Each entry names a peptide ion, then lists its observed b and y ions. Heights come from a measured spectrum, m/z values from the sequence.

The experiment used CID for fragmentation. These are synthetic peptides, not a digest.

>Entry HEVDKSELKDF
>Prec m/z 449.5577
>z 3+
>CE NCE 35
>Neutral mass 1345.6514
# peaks
591.293,100 (b10^2)
522.292,90 (y4)
609.299,84 (b5)
533.780,81 (b9^2)
481.204,79 (b4)
166.086,66 (y1)
267.109,55 (b2)
605.304,47 (y10^2)
348.669,42 (b6^2)
540.782,36 (y9^2)
738.367,34 (y6)
369.687,33 (y6^2)
409.208,30 (y3)
433.735,29 (y7^2)
366.177,28 (b3)
413.190,27 (b7^2)
491.248,27 (y8^2)
651.335,25 (y5)
281.113,22 (y2)
469.733,10 (b8^2)
205.108,9 (y3^2)
305.153,9 (b5^2)
938.458,8 (b8)
326.171,5 (y5^2)
825.374,4 (b7)
866.462,1 (y7)
981.489,1 (y8)
696.331,1 (b6)
241.106,1 (b4^2)
134.058,1 (b2^2)
1066.553,1 (b9)
1080.557,1 (y9)
//

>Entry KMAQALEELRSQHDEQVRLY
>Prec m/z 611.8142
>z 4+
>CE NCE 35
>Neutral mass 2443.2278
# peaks
772.718,100 (y19^3)
515.271,37 (y12^3)
901.445,26 (b8)
901.445,26 (y14^2)
993.506,20 (y16^2)
589.621,19 (b15^3)
807.436,15 (y6)
957.987,14 (y15^2)
678.393,12 (y5)
693.364,12 (b12^2)
761.893,11 (b13^2)
836.924,11 (y13^2)
922.463,10 (y7)
632.307,10 (b16^3)
546.607,9 (b14^3)
558.285,9 (y13^3)
705.359,9 (y17^3)
550.335,9 (y4)
717.364,9 (b18^3)
755.059,8 (b19^3)
530.265,8 (y8^2)
530.276,8 (b5)
662.673,7 (y16^3)
508.265,5 (b13^3)
451.226,5 (b8^2)
451.266,5 (y3)
638.994,5 (y15^3)
819.407,4 (b14^2)
594.294,4 (y9^2)
1057.535,4 (y17^2)
601.299,4 (y14^3)
1093.053,3 (y18^2)
637.810,3 (y10^2)
715.860,3 (y11^2)
883.928,2 (b15^2)
585.819,2 (b10^2)
331.180,2 (b3)
182.081,2 (y1)
643.360,2 (b6)
629.335,1 (b11^2)
665.330,1 (b17^3)
1059.522,1 (y8)
295.165,1 (y2)
1257.662,1 (b11)
425.542,1 (y10^3)
260.143,1 (b2)
459.238,1 (b4)
419.892,1 (b11^3)
404.222,1 (y6^2)
997.492,1 (b17^2)
226.137,1 (y3^2)
1274.612,1 (y10)
1075.542,1 (b18^2)
396.532,1 (y9^3)
322.183,1 (b6^2)
477.576,1 (y11^3)
947.957,1 (b16^2)
1014.529,1 (b9)
230.123,1 (b4^2)
265.641,1 (b5^2)
1385.721,1 (b12)
1170.630,1 (b10)
390.882,1 (b10^3)
1187.580,1 (y9)
1158.574,1 (y19^2)
//

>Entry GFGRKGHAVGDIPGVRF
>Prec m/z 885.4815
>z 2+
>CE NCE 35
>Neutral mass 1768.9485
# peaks
1082.549,100 (b11)
802.942,91 (b16^2)
688.414,88 (y6)
803.441,29 (y7)
856.971,23 (y16^2)
675.357,9 (b14^2)
575.330,7 (y5)
959.531,7 (y9)
967.522,7 (b10)
1167.627,7 (y11)
603.336,6 (b6)
1195.633,5 (b12)
418.220,5 (b4)
1224.648,5 (y12)
724.891,5 (b15^2)
783.437,4 (y15^2)
478.277,4 (y4)
322.187,4 (y2)
546.315,3 (b5)
1349.707,3 (b14)
1352.743,3 (y13)
910.501,3 (b9)
584.317,2 (y11^2)
598.320,2 (b12^2)
740.395,2 (b7)
1030.568,2 (y10)
1508.844,1 (y14)
480.269,1 (y9^2)
421.256,1 (y3)
1292.686,1 (b13)
406.220,1 (b8^2)
//

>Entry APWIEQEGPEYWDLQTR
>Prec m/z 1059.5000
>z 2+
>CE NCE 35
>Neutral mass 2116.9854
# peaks
1264.596,100 (y10)
1207.574,47 (y9)
1393.638,30 (y11)
818.416,29 (y6)
854.404,24 (b7)
1650.740,19 (y13)
981.479,19 (y7)
632.336,19 (y5)
517.309,18 (y4)
1521.697,18 (y12)
911.426,12 (b8)
975.455,12 (y15^2)
725.362,9 (b6)
1300.584,8 (b11)
1763.823,8 (y14)
597.303,8 (b5)
1486.664,8 (b12)
1023.981,7 (y16^2)
1601.691,7 (b13)
1137.521,6 (b10)
468.261,6 (b4)
355.176,5 (b3)
404.225,5 (y3)
1714.775,3 (b14)
1110.521,2 (y8)
1949.903,2 (y15)
1842.833,2 (b15)
882.415,2 (y14^2)
697.323,1 (y11^2)
1943.881,1 (b16)
761.352,1 (y12^2)
1008.479,1 (b9)
604.291,1 (y9^2)
//

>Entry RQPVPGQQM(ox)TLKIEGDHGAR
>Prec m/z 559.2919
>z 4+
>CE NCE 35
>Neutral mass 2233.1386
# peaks
585.293,100 (y16^3)
481.288,96 (b4)
877.436,88 (y16^2)
672.340,38 (y12^2)
285.167,25 (b2)
285.475,25 (y8^3)
598.823,24 (y11^2)
598.977,24 (b16^3)
440.236,23 (y4)
491.757,20 (y9^2)
763.421,18 (b7)
635.362,17 (b6)
811.938,16 (b14^2)
736.370,14 (y13^2)
897.962,14 (b16^2)
828.910,14 (y15^2)
612.285,13 (y6)
306.646,12 (y6^2)
446.243,12 (b8^2)
663.671,9 (b18^3)
220.622,9 (y4^2)
303.178,9 (y3)
741.327,9 (y7)
644.663,8 (b17^3)
519.761,7 (b9^2)
382.214,7 (b7^2)
382.220,7 (b3)
747.417,6 (b13^2)
427.709,6 (y8^2)
854.411,6 (y8)
548.299,6 (y10^2)
448.563,5 (y12^3)
241.148,4 (b4^2)
533.935,4 (y14^3)
690.874,4 (b12^2)
618.316,4 (y17^3)
626.827,4 (b11^2)
800.399,3 (y14^2)
191.614,3 (b3^2)
891.480,3 (b8)
371.167,2 (y7^2)
650.667,2 (y18^3)
693.353,2 (y19^3)
399.551,2 (y11^3)
318.185,1 (b6^2)
982.506,1 (y9)
175.119,1 (y1)
840.448,1 (b15^2)
1252.647,1 (b11)
246.156,1 (y2)
570.285,1 (b10^2)
552.942,1 (y15^3)
578.341,1 (b5)
1038.515,1 (b9)
278.135,1 (y5^2)
289.674,1 (b5^2)
365.868,1 (y10^3)
1196.638,1 (y11)
926.970,1 (y17^2)
1095.591,1 (y10)
1139.563,1 (b10)
328.174,1 (y9^3)
1039.526,1 (y19^2)
1343.674,1 (y12)
//

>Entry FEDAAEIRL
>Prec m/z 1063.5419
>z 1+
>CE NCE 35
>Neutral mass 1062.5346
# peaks
672.404,100 (y6)
787.431,34 (y7)
401.287,23 (y3)
932.447,16 (b8)
776.346,3 (b7)
663.262,3 (b6)
601.367,2 (y5)
534.219,1 (b5)
530.330,1 (y4)
392.145,1 (b3)
916.473,1 (y8)
463.182,1 (b4)
//

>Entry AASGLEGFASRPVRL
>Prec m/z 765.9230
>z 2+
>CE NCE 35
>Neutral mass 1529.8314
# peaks
501.796,100 (y9^2)
700.376,74 (b14^2)
484.324,43 (y4)
1047.522,43 (b11)
694.886,12 (y13^2)
733.352,12 (b8)
651.370,10 (y12^2)
1243.643,9 (b13)
1002.584,8 (y9)
1244.711,6 (y11)
730.404,5 (y14^2)
529.262,4 (b6)
399.751,4 (y7^2)
400.219,4 (b5)
566.317,4 (y10^2)
586.283,4 (b7)
804.389,3 (b9)
387.271,3 (y3)
727.457,3 (y6)
1131.627,2 (y10)
798.494,2 (y7)
288.203,2 (y2)
473.285,2 (y8^2)
640.425,2 (y5)
622.859,2 (y11^2)
287.135,1 (b4)
945.563,1 (y8)
891.421,1 (b10)
230.114,1 (b3)
1144.575,1 (b12)
524.265,1 (b11^2)
1301.732,1 (y12)
1388.765,1 (y13)
1399.744,1 (b14)
572.791,1 (b12^2)
1459.802,1 (y14)
//